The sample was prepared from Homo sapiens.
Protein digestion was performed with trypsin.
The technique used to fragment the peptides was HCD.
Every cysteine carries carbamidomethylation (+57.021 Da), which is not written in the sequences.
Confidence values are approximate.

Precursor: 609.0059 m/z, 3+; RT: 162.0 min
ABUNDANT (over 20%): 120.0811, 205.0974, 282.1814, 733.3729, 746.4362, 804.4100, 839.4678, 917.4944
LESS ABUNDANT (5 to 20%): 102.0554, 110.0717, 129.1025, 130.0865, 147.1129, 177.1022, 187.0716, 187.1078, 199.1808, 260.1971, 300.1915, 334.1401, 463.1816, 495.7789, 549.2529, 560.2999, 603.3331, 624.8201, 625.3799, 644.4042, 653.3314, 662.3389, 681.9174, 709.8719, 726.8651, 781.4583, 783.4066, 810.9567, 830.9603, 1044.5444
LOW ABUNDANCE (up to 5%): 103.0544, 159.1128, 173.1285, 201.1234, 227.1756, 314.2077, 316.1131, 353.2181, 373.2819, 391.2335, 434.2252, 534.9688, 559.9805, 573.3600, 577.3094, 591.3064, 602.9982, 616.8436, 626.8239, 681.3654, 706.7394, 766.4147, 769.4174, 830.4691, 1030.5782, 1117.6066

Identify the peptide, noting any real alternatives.
FGEEIARLQHAAELIK (0.99)

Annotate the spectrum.
147.1129 y1 | 260.1971 y2 | 373.2819 y3 | 573.3600 y5 | 644.4042 y6 | 781.4583 y7 | 391.2335 y7²⁺ | 625.3799 y11²⁺ | 681.9174 y12²⁺ | 746.4362 y13²⁺ | 810.9567 y14²⁺ | 839.4678 y15²⁺ | 559.9805 y15³⁺ | 205.0974 b2 | 334.1401 b3 | 463.1816 b4 | 1044.5444 b9 | 591.3064 b10²⁺ | 626.8239 b11²⁺ | 662.3389 b12²⁺ | 726.8651 b13²⁺ | 783.4066 b14²⁺ | 129.1025 y1-H2O | 130.0865 y1-NH3 | 830.4691 y15-H2O²⁺ | 653.3314 b12-H2O²⁺ | 177.1022 a2 | 602.9982 precursor-H2O³⁺ | 603.3331 precursor-NH3³⁺ | 187.0716 int(GE) | 199.1808 int(LI-CO) | 227.1756 int(LI) | 316.1131 int(GEE) | 102.0554 imm(E) | 110.0717 imm(H) | 120.0811 imm(F)